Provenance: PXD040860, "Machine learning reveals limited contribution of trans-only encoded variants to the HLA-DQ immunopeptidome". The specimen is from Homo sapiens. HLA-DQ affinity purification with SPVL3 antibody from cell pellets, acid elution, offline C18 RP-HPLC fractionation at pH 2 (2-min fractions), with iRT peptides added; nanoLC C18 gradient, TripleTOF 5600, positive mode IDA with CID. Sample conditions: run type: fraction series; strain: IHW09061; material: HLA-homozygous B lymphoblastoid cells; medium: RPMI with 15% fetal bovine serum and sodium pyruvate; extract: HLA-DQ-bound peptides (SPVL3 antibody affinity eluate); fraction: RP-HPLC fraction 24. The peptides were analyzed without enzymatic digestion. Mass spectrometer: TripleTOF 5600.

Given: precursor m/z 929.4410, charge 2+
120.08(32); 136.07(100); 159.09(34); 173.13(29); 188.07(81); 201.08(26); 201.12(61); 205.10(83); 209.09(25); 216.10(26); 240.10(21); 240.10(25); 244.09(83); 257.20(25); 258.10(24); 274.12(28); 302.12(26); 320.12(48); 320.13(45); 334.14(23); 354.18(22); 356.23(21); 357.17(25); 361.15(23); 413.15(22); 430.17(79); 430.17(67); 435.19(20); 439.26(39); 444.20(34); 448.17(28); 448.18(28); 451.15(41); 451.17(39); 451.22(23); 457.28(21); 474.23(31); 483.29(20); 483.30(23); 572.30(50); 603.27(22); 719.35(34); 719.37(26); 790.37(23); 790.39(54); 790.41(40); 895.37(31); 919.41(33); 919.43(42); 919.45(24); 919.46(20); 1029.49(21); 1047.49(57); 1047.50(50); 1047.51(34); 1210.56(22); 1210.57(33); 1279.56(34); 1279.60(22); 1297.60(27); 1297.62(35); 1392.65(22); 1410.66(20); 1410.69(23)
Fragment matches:
* 120.08 = immonium F
* 136.07 = immonium Y
* 159.09 = immonium W
* 205.10 = y(1)
* 302.12 = y(2)-H2O
* 320.13 = y(2)
* 356.23 = b(3)
* 357.17 = int(IQD)
* 430.17 = y(3)-H2O
* 435.19 = int(TDFA)
* 439.26 = b(4)-H2O
* 448.18 = y(3)
* 451.22 = b(8)-H2O^2+
* 457.28 = b(4)
* 572.30 = b(5)
* 719.37 = b(6)
* 790.41 = b(7)
* 919.46 = b(8)
* 1029.49 = b(9)-H2O
* 1047.51 = b(9)
* 1210.57 = b(10)
* 1279.60 = b(11)-H2O
* 1297.60 = b(11)
* 1410.69 = b(12)
Top hit: KNLTDFAEQYSIQDW
Chance of being right: 0.99
PTMs: none
Molecular formula: C84H120N20O28
Intensity explained: 38%
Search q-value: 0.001
Protein's organism: Homo sapiens
Measured neutral mass: 1856.867 Da